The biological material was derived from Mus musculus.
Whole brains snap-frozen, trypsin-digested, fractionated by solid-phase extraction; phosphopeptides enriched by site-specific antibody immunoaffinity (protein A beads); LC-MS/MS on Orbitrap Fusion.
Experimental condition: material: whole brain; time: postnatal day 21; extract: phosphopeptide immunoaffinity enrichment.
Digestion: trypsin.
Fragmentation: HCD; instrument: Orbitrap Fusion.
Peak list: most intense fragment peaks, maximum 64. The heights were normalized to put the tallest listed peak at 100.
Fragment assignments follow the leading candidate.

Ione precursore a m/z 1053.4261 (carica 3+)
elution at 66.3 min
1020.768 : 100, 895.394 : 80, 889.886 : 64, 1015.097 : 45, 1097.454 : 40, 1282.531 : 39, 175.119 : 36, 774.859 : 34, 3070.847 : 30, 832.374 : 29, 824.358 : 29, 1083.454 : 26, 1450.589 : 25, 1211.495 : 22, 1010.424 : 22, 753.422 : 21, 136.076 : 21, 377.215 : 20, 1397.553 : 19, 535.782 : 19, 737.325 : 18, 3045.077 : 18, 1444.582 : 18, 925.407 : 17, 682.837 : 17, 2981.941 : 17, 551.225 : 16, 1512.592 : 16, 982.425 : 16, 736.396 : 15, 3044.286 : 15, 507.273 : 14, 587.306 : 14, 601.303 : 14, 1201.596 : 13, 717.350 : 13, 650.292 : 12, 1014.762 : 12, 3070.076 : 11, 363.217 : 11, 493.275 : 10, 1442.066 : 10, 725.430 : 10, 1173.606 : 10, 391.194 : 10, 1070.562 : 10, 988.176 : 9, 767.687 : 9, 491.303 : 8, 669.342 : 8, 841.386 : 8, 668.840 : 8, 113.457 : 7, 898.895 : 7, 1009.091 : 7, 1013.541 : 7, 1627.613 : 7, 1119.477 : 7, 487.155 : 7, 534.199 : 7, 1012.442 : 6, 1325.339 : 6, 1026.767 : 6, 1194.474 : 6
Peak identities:
- y1+, 175.119
- y3+, 391.194
- y4+, 551.225
- y5+, 650.292
- y6+, 737.325
- y7+, 824.358
- y8+, 895.394
- y9+, 1010.424
- y10+, 1097.454
- y11+, 1211.495
- y12+, 1282.531
- y13+, 1397.553
- y14+, 1512.592
- y15+, 1627.613
- b3+, 753.422
- b3++, 377.215
- b5+, 1013.541
- b5++, 507.273
- b6+, 1070.562
- b6++, 535.782
- b7+, 1201.596
- b7++, 601.303
- b8++, 682.837
- y4-NH3+, 534.199
- y11-NH3+, 1194.474
- b3-NH3+, 736.396
- b9-H3PO4++, 717.350
- b10-H3PO4++, 774.859
- b11-H3PO4++, 832.374
- b12-H3PO4++, 889.886
- b13-H3PO4++, 925.407
- b14-H3PO4++, 982.425
- b16-H3PO4++, 1083.454
- a3+, 725.430
- a7+, 1173.606
- precursor-H3PO4+++, 1020.768
- imm. Y, 136.076
Matches:
1) [TMTpro]-RYEPYGMYS[Phospho]DDDANSDASSVC[Carbamidomethyl]SER [0.99]
Monoisotopic mass: 3157.2603 Da; Precursor error: -1.2 ppm; Matched intensity: 72%; Cleavages seen: 19 of 23; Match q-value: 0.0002; Organism: Mus musculus